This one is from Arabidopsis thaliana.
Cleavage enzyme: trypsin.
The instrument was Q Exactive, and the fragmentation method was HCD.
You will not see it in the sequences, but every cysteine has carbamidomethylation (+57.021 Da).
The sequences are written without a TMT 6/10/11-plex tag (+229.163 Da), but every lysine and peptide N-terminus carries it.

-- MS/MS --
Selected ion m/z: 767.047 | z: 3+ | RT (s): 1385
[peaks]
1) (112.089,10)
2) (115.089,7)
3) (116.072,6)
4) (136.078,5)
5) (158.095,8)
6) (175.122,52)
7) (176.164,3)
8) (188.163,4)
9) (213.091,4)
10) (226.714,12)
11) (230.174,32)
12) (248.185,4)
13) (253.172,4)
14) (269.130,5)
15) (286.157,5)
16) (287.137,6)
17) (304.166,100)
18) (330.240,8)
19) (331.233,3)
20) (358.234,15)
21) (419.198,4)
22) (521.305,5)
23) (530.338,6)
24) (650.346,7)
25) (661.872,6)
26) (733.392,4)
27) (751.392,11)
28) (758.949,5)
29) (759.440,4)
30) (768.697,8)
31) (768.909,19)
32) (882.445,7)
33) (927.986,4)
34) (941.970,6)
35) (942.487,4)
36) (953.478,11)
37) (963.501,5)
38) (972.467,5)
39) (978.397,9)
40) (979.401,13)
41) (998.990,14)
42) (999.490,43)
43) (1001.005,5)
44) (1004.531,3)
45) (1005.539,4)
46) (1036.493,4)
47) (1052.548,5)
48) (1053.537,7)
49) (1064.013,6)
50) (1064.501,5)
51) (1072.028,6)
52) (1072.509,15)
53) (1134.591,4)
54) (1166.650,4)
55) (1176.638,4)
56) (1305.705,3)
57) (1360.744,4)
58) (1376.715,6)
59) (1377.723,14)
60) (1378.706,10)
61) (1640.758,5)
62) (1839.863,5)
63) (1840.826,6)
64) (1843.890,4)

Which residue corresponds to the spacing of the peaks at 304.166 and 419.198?
The residue matching the gap of 115.032 is aspartate (D), residue mass 115.027.

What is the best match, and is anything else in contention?
- QYETMAVLRPDMSEDER: 99%

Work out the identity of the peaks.
112.089: imm R-NH3, 136.078: imm Y, 158.095: y1-NH3, 175.122: y1, 213.091: int(PD), 230.174: whole tag, 286.157: y2-H2O, 287.137: y2-NH3, 304.166: y2, 330.240: a1, 358.234: b1, 419.198: y3, 521.305: b2, 650.346: b3, 733.392: b4-H2O, 751.392: b4, 882.445: b5, 953.478: b6, 978.397: y8, 1052.548: b7

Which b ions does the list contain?
b1, b2, b3, b4, b5, b6 and b7.

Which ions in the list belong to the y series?
y1, y2, y3 and y8.

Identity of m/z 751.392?
Peak m/z 751.392 -> b4: the first 4 residues (QYET), charge 1+.